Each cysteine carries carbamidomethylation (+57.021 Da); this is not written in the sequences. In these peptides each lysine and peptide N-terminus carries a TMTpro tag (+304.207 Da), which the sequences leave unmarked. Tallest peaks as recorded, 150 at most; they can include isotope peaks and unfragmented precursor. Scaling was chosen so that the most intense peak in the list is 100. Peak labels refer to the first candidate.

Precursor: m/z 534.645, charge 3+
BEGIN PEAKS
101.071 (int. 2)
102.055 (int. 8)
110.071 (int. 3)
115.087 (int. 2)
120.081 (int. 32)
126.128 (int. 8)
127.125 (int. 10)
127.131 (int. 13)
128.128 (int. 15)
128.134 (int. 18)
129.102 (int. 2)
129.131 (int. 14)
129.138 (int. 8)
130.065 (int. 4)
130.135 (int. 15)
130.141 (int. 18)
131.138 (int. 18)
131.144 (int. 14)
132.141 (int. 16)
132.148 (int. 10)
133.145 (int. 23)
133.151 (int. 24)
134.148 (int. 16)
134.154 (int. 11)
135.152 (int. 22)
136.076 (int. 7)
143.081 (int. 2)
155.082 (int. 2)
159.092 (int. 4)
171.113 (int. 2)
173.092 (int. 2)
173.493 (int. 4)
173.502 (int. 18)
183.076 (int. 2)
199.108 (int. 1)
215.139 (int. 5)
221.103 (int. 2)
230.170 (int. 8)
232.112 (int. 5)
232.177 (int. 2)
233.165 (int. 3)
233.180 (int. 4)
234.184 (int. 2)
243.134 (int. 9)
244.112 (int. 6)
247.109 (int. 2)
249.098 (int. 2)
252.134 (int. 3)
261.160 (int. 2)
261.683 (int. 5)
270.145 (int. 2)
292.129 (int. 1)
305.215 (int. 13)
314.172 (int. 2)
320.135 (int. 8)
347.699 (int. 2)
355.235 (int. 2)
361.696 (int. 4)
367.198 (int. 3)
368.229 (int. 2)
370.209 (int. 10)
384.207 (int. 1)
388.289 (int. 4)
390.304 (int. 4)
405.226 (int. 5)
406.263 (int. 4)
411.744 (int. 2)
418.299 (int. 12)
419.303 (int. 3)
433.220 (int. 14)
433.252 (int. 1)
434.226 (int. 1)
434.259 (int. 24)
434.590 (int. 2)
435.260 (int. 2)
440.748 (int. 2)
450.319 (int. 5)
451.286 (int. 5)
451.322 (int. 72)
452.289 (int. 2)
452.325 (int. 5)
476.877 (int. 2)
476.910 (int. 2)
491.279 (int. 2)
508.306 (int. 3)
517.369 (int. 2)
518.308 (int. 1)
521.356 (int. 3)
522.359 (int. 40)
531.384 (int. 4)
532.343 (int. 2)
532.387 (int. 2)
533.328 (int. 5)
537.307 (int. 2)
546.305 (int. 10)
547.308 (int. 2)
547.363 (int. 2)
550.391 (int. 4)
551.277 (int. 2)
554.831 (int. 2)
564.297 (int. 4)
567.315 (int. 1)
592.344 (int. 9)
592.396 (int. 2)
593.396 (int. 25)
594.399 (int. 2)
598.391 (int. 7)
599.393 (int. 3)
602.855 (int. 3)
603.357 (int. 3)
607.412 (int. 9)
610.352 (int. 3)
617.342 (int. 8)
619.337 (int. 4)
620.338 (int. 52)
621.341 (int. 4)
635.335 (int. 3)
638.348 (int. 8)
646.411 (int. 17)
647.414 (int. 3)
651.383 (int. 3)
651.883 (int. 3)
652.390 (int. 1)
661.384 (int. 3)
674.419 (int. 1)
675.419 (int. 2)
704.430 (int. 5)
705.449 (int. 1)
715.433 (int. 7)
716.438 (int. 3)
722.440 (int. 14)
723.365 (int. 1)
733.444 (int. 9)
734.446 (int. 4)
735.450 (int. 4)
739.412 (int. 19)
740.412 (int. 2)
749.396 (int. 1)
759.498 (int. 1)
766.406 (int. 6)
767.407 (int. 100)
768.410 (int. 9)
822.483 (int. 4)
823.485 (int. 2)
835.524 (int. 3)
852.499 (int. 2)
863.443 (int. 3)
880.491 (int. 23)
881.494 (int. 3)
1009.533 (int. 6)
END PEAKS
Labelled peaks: 451.32 [y1 +K], 522.36 [y2 +A], 261.68 [y2^2], 593.40 [y3 +A], 722.44 [y4 +E], 835.52 [y5 +L], 434.26 [b1 +E], 620.34 [b2 +W], 767.41 [b3 +F], 880.49 [b4 +L], 1009.53 [b5 +E], 704.43 [y4-H2O], 749.40 [b3-H2O], 406.26 [a1], 592.34 [a2], 739.41 [a3], 852.50 [a4], 115.09 [internal AA-CO], 143.08 [internal AA], 215.14 [internal LE-CO], 233.17 [internal FL-CO], 243.13 [internal LE], 261.16 [internal FL], 314.17 [internal LEA], 102.06 [E immonium], 120.08 [F immonium], 159.09 [W immonium], 305.22 [tag ion], 126.13 [tag reporter], 127.13 [tag reporter], 127.13 [tag reporter], 128.13 [tag reporter], 128.13 [tag reporter], 129.13 [tag reporter], 129.14 [tag reporter], 130.14 [tag reporter], 130.14 [tag reporter], 131.14 [tag reporter], 131.14 [tag reporter], 132.14 [tag reporter], 132.15 [tag reporter], 133.15 [tag reporter], 133.15 [tag reporter], 134.15 [tag reporter], 134.15 [tag reporter], 135.15 [tag reporter], 435.26 [b1 13C], 452.33 [y1 13C], 594.40 [y3 13C], 621.34 [b2 13C], 740.41 [a3 13C], 768.41 [b3 13C], 881.49 [b4 13C]
Putative peptide: EWFLEAAK
Est. probability: 99%
Competing matches: n/a
Modifications: only the fixed ones
Theoretical neutral mass: 1600.9110 Da
Explained intensity: 68%
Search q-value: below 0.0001
Precursor neutral mass: 1600.913 Da
Residues whose order the peaks leave open: none

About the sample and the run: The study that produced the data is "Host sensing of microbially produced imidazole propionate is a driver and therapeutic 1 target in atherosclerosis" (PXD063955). The specimen is from Mus musculus. Enzymatic digestion was performed using trypsin. The instrument in this experiment was Orbitrap Fusion; ions were fragmented by HCD.